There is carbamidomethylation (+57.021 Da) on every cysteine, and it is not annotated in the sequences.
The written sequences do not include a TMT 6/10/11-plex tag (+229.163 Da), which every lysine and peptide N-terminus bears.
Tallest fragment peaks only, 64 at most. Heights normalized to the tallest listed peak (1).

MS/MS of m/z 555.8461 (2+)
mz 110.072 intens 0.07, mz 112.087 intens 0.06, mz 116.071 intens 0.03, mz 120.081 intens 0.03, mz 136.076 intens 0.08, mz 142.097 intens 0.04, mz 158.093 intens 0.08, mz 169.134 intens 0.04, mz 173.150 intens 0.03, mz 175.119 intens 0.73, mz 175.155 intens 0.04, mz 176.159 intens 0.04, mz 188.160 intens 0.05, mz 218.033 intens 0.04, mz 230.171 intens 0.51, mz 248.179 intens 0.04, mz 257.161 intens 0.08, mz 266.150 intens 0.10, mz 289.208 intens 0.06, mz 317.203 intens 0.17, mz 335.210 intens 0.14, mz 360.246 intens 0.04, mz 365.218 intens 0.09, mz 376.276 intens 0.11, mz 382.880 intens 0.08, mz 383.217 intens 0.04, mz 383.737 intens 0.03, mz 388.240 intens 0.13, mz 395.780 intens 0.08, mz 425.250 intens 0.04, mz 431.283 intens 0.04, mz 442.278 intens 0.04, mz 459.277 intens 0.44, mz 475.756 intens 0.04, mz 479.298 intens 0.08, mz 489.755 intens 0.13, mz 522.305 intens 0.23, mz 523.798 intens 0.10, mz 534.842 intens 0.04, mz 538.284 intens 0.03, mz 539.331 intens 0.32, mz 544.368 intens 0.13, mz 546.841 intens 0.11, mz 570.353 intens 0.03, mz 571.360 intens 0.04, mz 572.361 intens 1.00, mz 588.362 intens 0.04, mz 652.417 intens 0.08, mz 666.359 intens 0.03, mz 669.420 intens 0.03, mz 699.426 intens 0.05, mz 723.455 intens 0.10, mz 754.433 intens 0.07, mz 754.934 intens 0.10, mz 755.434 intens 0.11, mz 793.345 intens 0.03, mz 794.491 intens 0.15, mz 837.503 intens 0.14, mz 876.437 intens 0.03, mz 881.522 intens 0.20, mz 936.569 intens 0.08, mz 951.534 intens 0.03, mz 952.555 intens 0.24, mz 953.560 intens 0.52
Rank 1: SAALPPAVR
Reliability: 0.99
Alternatives: none
Chemical formula: C47[13C]4H88N13[15N]O13
Calculated mass: 1109.6760 Da
Error: +1.5 ppm
Share of listed intensity explained: 63%
Cleavages seen: 7 of 8
Peak annotations: 572.361 b4; 175.119 y1; 230.171 whole tag; 459.277 b3; 539.331 y5; 522.305 y5-NH3; 317.203 b1; 794.491 y8; 837.503 b7; 388.240 b2; 544.368 a4; 546.841 precursor-H2O++; 723.455 y7; 266.150 internal PPA; 365.218 internal PPAV; 257.161 y2-NH3; 652.417 y6; 158.093 y1-NH3; 936.569 b8; 289.208 a1; 112.087 R-NH3 immonium; 425.250 y4-NH3; 431.283 a3; 360.246 a2; 442.278 y4; 669.420 b5

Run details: This sample is of Rattus norvegicus origin. Experimental condition: material: adenohypophysis; multiplexed conditions: negative control and GnRH (gonadorelin) treated. Digestion: trypsin. Spectra were acquired by HCD fragmentation; the instrument was Q Exactive HF.